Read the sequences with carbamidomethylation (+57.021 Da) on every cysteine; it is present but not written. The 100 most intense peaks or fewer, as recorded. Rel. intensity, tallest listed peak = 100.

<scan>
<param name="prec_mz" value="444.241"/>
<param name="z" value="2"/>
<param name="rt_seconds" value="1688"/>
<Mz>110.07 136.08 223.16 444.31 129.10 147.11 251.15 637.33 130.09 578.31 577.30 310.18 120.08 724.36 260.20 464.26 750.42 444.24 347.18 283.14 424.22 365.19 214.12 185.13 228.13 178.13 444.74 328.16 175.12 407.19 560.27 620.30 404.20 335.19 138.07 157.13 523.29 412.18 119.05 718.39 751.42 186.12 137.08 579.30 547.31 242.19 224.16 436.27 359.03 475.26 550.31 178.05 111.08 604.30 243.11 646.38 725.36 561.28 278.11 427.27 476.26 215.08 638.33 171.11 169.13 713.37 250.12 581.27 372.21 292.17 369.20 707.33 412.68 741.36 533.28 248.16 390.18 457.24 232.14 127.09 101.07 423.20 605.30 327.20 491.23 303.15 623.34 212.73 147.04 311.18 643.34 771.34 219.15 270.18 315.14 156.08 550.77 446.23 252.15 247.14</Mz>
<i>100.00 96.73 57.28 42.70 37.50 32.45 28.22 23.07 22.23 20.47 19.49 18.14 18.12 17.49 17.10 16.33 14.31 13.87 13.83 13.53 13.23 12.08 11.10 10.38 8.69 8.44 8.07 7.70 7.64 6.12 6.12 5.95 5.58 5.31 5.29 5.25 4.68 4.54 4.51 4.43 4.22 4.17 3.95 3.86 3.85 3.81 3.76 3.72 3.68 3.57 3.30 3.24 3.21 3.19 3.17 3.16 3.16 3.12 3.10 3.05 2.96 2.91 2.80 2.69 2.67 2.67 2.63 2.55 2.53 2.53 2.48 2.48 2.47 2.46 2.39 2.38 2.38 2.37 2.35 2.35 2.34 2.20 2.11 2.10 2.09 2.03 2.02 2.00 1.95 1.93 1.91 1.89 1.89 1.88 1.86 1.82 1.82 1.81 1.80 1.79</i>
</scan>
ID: HINVNYK
Conf.: 99%
Modified residues: none | Molecular formula: C40H62N12O11 | Calculated monoisotopic mass: 886.4661 Da | Intensity explained: 67% | Precursor neutral mass: 886.467 Da | Order not shown by the fragments: none
Peaks accounted for:
110.07	H immonium
136.08	Y immonium
223.16	a2
129.10	y1-H2O
147.11	y1
251.15	b2
637.33	y5
130.09	y1-NH3
578.31	b5
310.18	y2
464.26	b4
750.42	y6
444.24	parent++
347.18	b3-H2O
424.22	y3
365.19	b3
214.12	int(NV)
228.13	int(IN)
444.74	parent++ isotope
328.16	int(NVN)
407.19	y3-NH3
620.30	y5-NH3
523.29	y4
751.42	y6 isotope
186.12	int(NV-CO)
137.08	Y immonium isotope
579.30	b5 isotope
224.16	a2 isotope
436.27	a4
550.31	a5
111.08	H immonium isotope
278.11	int(NY)
638.33	y5 isotope
713.37	a6
250.12	int(NY-CO)
292.17	y2-H2O
741.36	b6
327.20	int(INV)
491.23	int(NVNY)
311.18	y2 isotope
252.15	b2 isotope

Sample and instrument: Protein cleavage by trypsin. How were the spectra acquired? On Q Exactive, using HCD.